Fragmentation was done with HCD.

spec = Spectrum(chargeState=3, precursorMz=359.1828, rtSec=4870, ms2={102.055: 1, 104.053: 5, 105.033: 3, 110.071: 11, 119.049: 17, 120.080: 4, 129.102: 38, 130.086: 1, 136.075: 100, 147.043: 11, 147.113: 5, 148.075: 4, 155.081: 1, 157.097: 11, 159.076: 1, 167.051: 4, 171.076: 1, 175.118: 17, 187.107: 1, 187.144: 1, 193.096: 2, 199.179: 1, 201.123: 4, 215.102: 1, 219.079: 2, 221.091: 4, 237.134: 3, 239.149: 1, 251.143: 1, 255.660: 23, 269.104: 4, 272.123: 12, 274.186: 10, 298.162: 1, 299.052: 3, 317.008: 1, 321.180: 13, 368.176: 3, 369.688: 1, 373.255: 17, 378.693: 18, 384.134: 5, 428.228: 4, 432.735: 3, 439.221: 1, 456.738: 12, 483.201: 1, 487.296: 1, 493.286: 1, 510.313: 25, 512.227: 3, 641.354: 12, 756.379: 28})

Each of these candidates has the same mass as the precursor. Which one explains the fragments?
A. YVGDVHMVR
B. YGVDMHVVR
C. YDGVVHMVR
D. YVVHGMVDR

B = YGVDMHVVR.

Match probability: 0.99
Fragment annotation: 136.075 (immonium Y) | 129.102 (internal-GV-CO) | 756.379 (y6) | 510.313 (y4) | 255.660 (y4++) | 378.693 (y6++) | 175.118 (y1) | 373.255 (y3) | 321.180 (y5++) | 272.123 (internal-GVD) | 641.354 (y5) | 456.738 (y8++) | 157.097 (internal-GV) | 110.071 (immonium H) | 274.186 (y2) | 104.053 (immonium M) | 384.134 (internal-DMH) | 428.228 (y7++) | 269.104 (internal-MH) | 221.091 (b2) | 237.134 (internal-HV) | 368.176 (internal-MHV) | 193.096 (a2) | 493.286 (y4-NH3) | 187.107 (internal-VD-CO) | 215.102 (internal-VD) | 483.201 (internal-VDMH) | 369.688 (y6-H2O++)